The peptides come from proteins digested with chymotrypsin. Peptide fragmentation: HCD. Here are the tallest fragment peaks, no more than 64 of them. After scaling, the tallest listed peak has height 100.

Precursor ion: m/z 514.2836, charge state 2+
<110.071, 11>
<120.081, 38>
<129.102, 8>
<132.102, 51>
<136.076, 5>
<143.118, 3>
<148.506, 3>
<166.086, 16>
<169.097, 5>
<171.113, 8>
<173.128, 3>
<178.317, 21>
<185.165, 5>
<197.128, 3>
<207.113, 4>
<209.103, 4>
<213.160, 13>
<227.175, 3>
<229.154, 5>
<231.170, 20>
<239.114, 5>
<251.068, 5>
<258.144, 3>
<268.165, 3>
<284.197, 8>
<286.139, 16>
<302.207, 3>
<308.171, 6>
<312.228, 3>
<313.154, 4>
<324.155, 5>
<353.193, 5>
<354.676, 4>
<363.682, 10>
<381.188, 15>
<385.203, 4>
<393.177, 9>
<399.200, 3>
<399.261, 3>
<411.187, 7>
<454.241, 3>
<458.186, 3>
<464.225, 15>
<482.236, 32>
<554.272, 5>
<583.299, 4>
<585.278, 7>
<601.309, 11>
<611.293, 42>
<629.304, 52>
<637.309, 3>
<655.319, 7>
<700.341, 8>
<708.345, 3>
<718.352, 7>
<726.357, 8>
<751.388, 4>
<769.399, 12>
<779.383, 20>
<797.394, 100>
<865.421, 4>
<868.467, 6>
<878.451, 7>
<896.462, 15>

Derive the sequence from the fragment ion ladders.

The precursor, m/z 514.2836 with charge state 2+, has neutral mass 1026.553 Da.

From a start of water plus a proton (19.018), the y ions read from the C-terminal end:
y1 132.102: +113.084 = L/I
y2 231.170: +99.068 = V
y3 302.207: +71.037 = A
y4 399.261: +97.054 = P
How far from the last y ion to MH+? 628.30 = a gap of unknown composition

The b ions, taken from the N-terminus, build up from a proton (1.007):
b 381.188: +380.181 = a gap of unknown composition
b 482.236: +101.048 = T
b 629.304: +147.068 = F
b 726.357: +97.053 = P
b 797.394: +71.037 = A
b 896.462: +99.068 = V
Delta mass, final b ion to full peptide (MH+ minus water): 113.09 = L/I

Combined: <gap 380.181>TFPAVL. These steps give only the mass of each gap. L stands for leucine or isoleucine, which have the same mass.

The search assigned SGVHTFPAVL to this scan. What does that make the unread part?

SGVH weighs 380.181, for the gap of 380.181.
The peptide's calculated mass is 1026.550 Da.

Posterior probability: 99%
Peak identities:
imm. H: 110.071
imm. F: 120.081
y1: 132.102
AV-CO internal: 143.118
PA internal: 169.097
AV internal: 171.113
y2-H2O: 213.160
y2: 231.170
HT internal: 239.114
PAV internal: 268.165
y3-H2O: 284.197
y3: 302.207
a4: 353.193
b7-H2O++: 354.676
b7++: 363.682
b4: 381.188
b8++: 399.200
y4: 399.261
a5: 454.241
b5-H2O: 464.225
b5: 482.236
a6: 601.309
b6-H2O: 611.293
b6: 629.304
b7-H2O: 708.345
b7: 726.357
a8: 769.399
b8-H2O: 779.383
b8: 797.394
a9: 868.467
b9-H2O: 878.451
b9: 896.462